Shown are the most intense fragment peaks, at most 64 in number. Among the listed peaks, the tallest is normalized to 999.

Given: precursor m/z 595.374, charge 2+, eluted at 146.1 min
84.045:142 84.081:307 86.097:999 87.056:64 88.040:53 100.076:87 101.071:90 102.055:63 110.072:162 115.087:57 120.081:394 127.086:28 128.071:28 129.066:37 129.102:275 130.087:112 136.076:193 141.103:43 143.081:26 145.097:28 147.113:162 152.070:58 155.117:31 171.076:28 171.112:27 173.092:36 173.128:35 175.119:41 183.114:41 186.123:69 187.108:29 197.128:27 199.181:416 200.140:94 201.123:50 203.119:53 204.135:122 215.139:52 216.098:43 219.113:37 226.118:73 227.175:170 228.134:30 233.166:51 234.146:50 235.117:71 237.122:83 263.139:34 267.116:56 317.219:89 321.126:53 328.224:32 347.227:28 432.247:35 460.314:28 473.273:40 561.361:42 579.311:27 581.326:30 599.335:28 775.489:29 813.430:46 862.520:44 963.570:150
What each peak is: 84.081 is immonium K-NH3; 86.097 is immonium L/I; 129.102 is y1-H2O; 130.087 is y1-NH3; 147.113 is y1; 199.181 is a2; 227.175 is b2; 234.146 is y2; 328.224 is b3; 347.227 is y3; 460.314 is y4; 561.361 is y5; 775.489 is y7; 862.520 is y8; 963.570 is y9
Proposed peptides:
  LLTSTLTLLSK	0.99
Mods: none | Molecular formula: C54H100N12O17 | Bonds covered: 8 of 10 | Residues whose order the peaks leave open: T5-L6

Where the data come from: The sample was obtained from Taeniopygia guttata. Experimental condition: run type: fraction series; extract: RIPA buffer protein extract, SDS-PAGE in-gel tryptic digest. The protease used was trypsin. Instrument: Q Exactive (fragmentation by HCD).